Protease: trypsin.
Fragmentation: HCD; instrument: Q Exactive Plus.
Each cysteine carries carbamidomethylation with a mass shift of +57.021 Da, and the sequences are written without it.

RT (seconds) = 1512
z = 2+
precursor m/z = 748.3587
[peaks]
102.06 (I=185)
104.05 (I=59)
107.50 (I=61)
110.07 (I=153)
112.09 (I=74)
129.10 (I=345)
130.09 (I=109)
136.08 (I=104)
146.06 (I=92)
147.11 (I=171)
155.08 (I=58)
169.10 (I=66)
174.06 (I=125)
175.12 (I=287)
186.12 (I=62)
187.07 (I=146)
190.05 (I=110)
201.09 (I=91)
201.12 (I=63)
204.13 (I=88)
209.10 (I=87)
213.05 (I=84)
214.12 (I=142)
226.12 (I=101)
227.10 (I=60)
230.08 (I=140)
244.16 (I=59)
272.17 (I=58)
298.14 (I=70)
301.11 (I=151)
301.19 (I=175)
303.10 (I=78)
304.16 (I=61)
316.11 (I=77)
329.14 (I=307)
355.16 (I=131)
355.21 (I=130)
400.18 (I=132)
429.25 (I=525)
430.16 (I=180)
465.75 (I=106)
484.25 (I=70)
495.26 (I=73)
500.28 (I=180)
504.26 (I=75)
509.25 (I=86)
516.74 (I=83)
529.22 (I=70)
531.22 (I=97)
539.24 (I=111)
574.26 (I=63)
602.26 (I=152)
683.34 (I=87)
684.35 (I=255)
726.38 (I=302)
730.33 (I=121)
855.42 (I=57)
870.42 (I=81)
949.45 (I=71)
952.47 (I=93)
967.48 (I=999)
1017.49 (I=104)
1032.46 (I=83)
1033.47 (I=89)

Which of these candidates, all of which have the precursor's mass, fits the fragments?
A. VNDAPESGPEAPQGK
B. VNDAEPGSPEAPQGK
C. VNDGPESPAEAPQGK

VNDAEPGSPEAPQGK (B).

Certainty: 99%
Labelled peaks:
imm E	102.06
y1-H2O	129.10
y1-NH3	130.09
y1	147.11
a2	186.12
y2	204.13
b2	214.12
AEP internal	298.14
NDA internal	301.11
DAE internal	316.11
b3	329.14
AEPG internal	355.16
b4	400.18
y4	429.25
NDAE internal	430.16
y10^2+	484.25
y5	500.28
b5	529.22
PGSPEA internal	539.24
y7	726.38
y9	870.42
y10	967.48